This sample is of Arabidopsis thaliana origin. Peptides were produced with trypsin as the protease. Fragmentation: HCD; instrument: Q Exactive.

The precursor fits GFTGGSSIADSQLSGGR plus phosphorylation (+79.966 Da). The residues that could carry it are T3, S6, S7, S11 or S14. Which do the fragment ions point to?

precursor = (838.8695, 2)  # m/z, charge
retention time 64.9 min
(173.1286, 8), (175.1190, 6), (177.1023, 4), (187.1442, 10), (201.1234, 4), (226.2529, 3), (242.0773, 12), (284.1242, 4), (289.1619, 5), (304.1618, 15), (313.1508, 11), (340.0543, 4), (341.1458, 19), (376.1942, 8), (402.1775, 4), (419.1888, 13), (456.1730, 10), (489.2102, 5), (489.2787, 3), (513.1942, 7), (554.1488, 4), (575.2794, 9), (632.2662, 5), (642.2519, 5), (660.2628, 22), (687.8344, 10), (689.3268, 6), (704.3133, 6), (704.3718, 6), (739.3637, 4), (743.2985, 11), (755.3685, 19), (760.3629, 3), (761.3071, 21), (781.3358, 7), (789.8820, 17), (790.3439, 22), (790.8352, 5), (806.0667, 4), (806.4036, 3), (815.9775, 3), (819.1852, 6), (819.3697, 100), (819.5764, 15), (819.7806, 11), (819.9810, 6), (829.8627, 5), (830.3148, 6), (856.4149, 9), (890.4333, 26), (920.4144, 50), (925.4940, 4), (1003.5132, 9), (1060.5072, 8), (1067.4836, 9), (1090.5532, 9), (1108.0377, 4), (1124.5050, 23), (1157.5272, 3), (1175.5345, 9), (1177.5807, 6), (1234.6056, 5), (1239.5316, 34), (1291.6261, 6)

T3 accounts for y12 at 1177.5807, y13 at 1234.6056 and y14 at 1291.6261, which S6 cannot do. ion(s): y11 at 1090.5532, y12 at 1177.5807 and y14 at 1291.6261 | fits: T3 | does not fit: S7. T3, not S11, is consistent with y9 at 890.4333, y10 at 1003.5132 and y11 at 1090.5532. GFT(ph)GGSSIADSQLSGGR, modified at T3.

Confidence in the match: high, 99%
Matched peaks:
175.1190  y1 +R
289.1619  y3 +GG
376.1942  y4 +S
489.2787  y5 +L
704.3718  y7 +SQ
890.4333  y9 +AD
1003.5132  y10 +I
1090.5532  y11 +S
1177.5807  y12 +S
1234.6056  y13 +G
1291.6261  y14 +G
687.8344  y15-98^2
402.1775  b5-98
489.2102  b6-98
689.3268  b8-98
760.3629  b9-98
177.1023  a2
789.8820  parent-98^2
829.8627  parent-18^2